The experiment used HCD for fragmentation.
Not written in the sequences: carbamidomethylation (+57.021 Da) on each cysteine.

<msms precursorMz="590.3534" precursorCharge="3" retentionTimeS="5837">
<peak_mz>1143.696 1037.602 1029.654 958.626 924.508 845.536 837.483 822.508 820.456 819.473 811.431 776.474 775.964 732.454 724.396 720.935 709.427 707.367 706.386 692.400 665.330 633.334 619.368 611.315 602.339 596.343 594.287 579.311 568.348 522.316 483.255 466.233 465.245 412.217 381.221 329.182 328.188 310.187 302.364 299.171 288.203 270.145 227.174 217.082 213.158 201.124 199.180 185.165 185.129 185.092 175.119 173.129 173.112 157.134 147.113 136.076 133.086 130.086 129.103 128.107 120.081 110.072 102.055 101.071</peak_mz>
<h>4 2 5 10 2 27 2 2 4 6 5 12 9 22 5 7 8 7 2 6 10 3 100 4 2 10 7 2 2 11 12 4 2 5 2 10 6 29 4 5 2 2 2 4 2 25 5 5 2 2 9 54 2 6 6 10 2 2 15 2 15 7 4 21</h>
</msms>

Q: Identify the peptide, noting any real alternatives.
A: {"SIQPSLNAILIPPHLR": 0.99}

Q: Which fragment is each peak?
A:
619.37,y5
173.13,a2
310.19,y5++
845.54,y7
201.12,b2
732.45,y6
101.07,imm Q
483.26,PSLNA internal
522.32,y4
329.18,b3
596.34,PSLNAI internal
958.63,y8
775.96,y14-H2O++
175.12,y1
720.94,y13++
110.07,imm H
157.13,AI-CO internal
811.43,b8
299.17,LNA internal
199.18,IL-CO internal
412.22,PSLN internal
1029.65,y9
1143.70,y10
227.17,IL internal
602.34,y5-NH3
185.09,PS internal
924.51,b9
1037.60,b10
288.20,y2
185.13,AI internal

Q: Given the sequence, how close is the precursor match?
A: Against the calculated m/z of 590.3526, the error is +1.4 ppm.

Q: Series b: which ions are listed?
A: b2, b3, b8, b9 and b10.